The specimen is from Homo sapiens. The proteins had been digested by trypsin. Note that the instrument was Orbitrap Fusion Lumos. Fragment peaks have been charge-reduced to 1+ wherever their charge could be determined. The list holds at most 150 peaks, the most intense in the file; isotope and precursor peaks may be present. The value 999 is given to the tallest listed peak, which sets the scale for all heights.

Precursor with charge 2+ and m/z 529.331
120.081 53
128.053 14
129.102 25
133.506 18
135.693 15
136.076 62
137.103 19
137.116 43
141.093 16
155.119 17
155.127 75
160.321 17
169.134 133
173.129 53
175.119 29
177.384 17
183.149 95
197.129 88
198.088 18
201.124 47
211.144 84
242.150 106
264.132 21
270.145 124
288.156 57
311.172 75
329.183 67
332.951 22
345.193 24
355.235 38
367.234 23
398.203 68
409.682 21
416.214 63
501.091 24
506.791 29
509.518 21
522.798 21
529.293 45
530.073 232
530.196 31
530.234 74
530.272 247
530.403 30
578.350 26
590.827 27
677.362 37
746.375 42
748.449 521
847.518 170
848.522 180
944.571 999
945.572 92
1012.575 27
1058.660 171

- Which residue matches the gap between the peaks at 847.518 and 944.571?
  Between the peaks lies a gap of 97.053, matching proline (P), for which the residue mass is 97.053.

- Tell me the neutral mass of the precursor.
  Taking the proton mass 1.00728 off the m/z and then multiplying by 2 gives 1056.647 Da.

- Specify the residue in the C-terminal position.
  K, that is, lysine.

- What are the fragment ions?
  * 155.13 = y1
* 578.35 = y4
* 748.45 = y6
* 847.52 = y7
* 944.57 = y8
* 211.14 = b2
* 367.23 = b4
* 137.12 = y1-H2O
* 183.15 = a2
* 169.13 = internal PV-CO
* 197.13 = internal PV
* 677.36 = internal PVGLYF
* 120.08 = immonium F
* 136.08 = immonium Y
* 848.52 = y7 M+1
* 945.57 = y8 M+1

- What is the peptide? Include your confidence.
  - LPVGLYFIK(+8) (confidence 99%)